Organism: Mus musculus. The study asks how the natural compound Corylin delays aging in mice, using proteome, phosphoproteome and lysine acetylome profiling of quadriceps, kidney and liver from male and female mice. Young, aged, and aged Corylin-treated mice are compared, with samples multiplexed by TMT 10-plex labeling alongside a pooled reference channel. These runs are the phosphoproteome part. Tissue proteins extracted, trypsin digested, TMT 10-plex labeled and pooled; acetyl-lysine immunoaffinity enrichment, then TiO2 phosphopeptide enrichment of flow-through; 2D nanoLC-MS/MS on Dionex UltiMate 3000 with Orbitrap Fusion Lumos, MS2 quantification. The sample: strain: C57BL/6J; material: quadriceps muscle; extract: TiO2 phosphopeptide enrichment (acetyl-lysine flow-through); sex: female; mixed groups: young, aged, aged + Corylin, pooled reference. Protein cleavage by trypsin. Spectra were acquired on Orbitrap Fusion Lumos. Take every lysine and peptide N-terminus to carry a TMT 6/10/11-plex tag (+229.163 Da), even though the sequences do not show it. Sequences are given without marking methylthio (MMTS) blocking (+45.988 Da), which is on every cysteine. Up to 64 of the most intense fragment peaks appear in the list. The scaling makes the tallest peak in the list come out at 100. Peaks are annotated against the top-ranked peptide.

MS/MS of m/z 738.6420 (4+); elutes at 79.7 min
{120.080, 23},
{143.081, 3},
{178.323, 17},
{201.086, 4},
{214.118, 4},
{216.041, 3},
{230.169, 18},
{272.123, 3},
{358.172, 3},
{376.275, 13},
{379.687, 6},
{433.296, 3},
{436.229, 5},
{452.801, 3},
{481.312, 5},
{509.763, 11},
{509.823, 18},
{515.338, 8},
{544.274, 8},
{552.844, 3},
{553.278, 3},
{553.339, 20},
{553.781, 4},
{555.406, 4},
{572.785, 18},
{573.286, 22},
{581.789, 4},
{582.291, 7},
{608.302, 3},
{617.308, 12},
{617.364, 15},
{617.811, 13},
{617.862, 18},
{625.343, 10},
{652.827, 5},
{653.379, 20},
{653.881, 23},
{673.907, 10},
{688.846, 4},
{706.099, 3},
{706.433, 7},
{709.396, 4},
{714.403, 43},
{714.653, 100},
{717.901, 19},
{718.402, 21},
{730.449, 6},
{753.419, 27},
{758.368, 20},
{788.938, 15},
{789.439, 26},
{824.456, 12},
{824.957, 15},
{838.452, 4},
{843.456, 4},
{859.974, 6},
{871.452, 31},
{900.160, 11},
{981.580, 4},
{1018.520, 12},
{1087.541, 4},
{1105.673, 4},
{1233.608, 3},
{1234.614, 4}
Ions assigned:
y1 +K	376.275
y5^2	452.801
y6^2 +G	481.312
y7^2 +G	509.823
y8 +S	1105.673
y8^2	553.339
y9^2 +E	617.862
y10^2 +A	653.379
y11^2 +E	717.901
y12^2 +A	753.419
y13^2 +A	788.938
y14^2 +A	824.456
y15^2 +A	859.974
b3 +TLA	515.338
b4 +Y(ph)	758.368
b5 +L	871.452
b6 +F	1018.520
b9 +SGA	1233.608
b7-18	1087.541
a5	843.456
int(AAA)	214.118
int(AAE)	272.123
Imm-F	120.080
Imm-Y(ph)	216.041
cleaved tag	230.169
y10^2 iso1	653.881
y11^2 iso1	718.402
y13^2 iso1	789.439
y14^2 iso1	824.957
b9 iso1	1234.614
Peptide: TLAY(ph)LFSGAAAAAEAESGGGGGKK
Probability correct: 99%
Next best: n/a
Calculated monoisotopic mass: 2950.5410 Da
Mass error: -0.7 ppm
Explained intensity: 51%
Backbone bonds with an ion: 16 of 23
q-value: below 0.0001
Protein's organism: Mus musculus
Measured neutral mass: 2950.539 Da
Residues whose order the peaks leave open: T1-A3, S7-A9, G20-K23